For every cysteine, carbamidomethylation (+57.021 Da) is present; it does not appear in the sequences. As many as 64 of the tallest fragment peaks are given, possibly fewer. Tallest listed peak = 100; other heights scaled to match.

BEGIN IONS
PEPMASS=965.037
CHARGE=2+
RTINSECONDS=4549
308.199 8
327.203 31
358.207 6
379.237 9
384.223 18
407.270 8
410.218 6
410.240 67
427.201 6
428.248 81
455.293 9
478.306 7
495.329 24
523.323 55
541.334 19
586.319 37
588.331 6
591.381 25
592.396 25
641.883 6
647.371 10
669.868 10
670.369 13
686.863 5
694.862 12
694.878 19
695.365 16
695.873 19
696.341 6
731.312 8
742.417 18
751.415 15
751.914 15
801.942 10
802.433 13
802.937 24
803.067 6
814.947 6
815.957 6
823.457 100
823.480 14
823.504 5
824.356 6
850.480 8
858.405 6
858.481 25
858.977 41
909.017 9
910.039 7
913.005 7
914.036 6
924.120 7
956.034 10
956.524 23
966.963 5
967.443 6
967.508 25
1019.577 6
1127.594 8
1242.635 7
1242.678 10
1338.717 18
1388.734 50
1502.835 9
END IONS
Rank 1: NVLTLPICYLRPNIDK
Posterior probability: 0.90
Molecular formula: C87H145N23O24S
Calculated monoisotopic mass: 1928.0554 Da
Matched intensity: 47%
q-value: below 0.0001
Precursor neutral mass: 1928.059 Da
Order not fixed by the main ion series: N1-V2, P6-L10, P12-K16
Ions assigned:
327.203,b3
410.240,b4-H2O
428.248,b4
523.323,b5-H2O
541.334,b5
586.319,y5
694.878,y11²⁺
742.417,y6
751.415,y12²⁺
751.914,y12²⁺ isotope
801.942,y13²⁺
858.481,y14²⁺
858.977,y14²⁺ isotope
956.034,precursor-H2O²⁺
956.524,precursor-NH3²⁺
1388.734,y11

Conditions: The material is from Adineta vaga. Experimental condition: material: whole animal soluble protein extract. Digestion protease: trypsin. Instrument for these spectra: timsTOF Pro.